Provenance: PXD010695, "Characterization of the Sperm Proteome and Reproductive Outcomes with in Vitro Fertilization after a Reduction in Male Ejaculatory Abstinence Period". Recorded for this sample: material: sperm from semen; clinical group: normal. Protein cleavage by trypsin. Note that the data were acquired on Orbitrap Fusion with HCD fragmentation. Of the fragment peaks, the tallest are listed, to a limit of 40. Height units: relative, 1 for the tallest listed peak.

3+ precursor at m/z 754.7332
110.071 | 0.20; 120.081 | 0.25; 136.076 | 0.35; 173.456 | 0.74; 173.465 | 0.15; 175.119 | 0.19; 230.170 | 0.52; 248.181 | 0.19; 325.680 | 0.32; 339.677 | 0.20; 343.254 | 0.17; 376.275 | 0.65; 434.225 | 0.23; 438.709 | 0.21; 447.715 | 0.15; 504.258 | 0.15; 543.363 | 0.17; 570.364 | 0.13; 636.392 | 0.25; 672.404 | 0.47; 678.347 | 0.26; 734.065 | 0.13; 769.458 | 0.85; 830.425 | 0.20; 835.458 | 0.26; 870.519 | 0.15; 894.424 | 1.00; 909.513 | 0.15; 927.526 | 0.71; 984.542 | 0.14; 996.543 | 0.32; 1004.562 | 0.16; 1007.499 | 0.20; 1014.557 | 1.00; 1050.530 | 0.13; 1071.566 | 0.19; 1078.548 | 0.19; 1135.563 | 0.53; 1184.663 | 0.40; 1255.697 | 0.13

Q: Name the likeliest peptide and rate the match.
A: [+229.1629]-GM[+15.9949]PFSELAGLSGTPEGLVVR
ID confidence: 90%

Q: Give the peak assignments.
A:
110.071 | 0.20 ?; 120.081 | 0.25 imm. F; 136.076 | 0.35 ?; 173.456 | 0.74 ?; 173.465 | 0.15 ?; 175.119 | 0.19 y1; 230.170 | 0.52 intact tag; 248.181 | 0.19 ?; 325.680 | 0.32 ?; 339.677 | 0.20 ?; 343.254 | 0.17 ?; 376.275 | 0.65 ?; 434.225 | 0.23 b2; 438.709 | 0.21 ?; 447.715 | 0.15 ?; 504.258 | 0.15 ?; 543.363 | 0.17 y5; 570.364 | 0.13 ?; 636.392 | 0.25 ?; 672.404 | 0.47 y6; 678.347 | 0.26 b4; 734.065 | 0.13 ?; 769.458 | 0.85 y7; 830.425 | 0.20 b6-CH4SO; 835.458 | 0.26 ?; 870.519 | 0.15 ?; 894.424 | 1.00 b6; 909.513 | 0.15 y9-H2O; 927.526 | 0.71 y9; 984.542 | 0.14 ?; 996.543 | 0.32 y10-H2O; 1004.562 | 0.16 ?; 1007.499 | 0.20 b7; 1014.557 | 1.00 y10; 1050.530 | 0.13 ?; 1071.566 | 0.19 b9-CH4SO; 1078.548 | 0.19 b8; 1135.563 | 0.53 b9; 1184.663 | 0.40 y12; 1255.697 | 0.13 y13

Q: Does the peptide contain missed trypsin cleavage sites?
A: It has none.